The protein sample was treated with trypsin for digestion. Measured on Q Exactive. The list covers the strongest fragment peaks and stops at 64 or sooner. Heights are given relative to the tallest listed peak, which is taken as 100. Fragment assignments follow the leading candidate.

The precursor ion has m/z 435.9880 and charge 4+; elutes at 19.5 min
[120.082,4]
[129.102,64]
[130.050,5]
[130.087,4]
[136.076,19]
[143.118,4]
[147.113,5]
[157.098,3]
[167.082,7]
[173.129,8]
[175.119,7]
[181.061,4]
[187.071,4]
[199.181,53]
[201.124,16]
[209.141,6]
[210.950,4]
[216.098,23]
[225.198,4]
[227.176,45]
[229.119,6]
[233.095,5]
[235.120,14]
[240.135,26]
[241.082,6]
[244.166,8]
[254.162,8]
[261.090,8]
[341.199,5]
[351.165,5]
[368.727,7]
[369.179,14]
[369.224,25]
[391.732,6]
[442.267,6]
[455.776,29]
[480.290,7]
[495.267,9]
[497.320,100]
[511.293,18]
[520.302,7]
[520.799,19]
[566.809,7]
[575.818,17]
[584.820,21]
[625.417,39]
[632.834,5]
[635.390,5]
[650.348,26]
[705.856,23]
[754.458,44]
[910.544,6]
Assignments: 129.102 [y1-H2O+] | 130.087 [y1-NH3+] | 147.113 [y1+] | 157.098 [internal-GV] | 173.129 [internal-LS-CO] | 187.071 [internal-EG] | 199.181 [a2+] | 201.124 [internal-LS] | 209.141 [y5+++] | 216.098 [internal-SQ] | 227.176 [b2+] | 229.119 [internal-VE] | 233.095 [internal-ME-CO] | 244.166 [y2+] | 254.162 [internal-PR] | 261.090 [internal-ME] | 368.727 [y6-H2O++] | 369.224 [y6-NH3++] | 442.267 [b4+] | 455.776 [y8++] | 480.290 [y4-NH3+] | 497.320 [y4+] | 511.293 [y9-H2O++] | 520.302 [y9++] | 575.818 [y10-H2O++] | 584.820 [y10++] | 625.417 [y5+] | 650.348 [y11++] | 705.856 [y12-NH3++] | 754.458 [y6+] | 910.544 [y8+]
Suggested sequence: ILSQMEEGVEKPRPK (prob. 99%)
Modified residues: none
Intensity explained: 78%
Bonds covered: 10 of 14
Measured neutral mass: 1739.923 Da
Order taken from the database: S3-Q4, G8-V9, P12-R13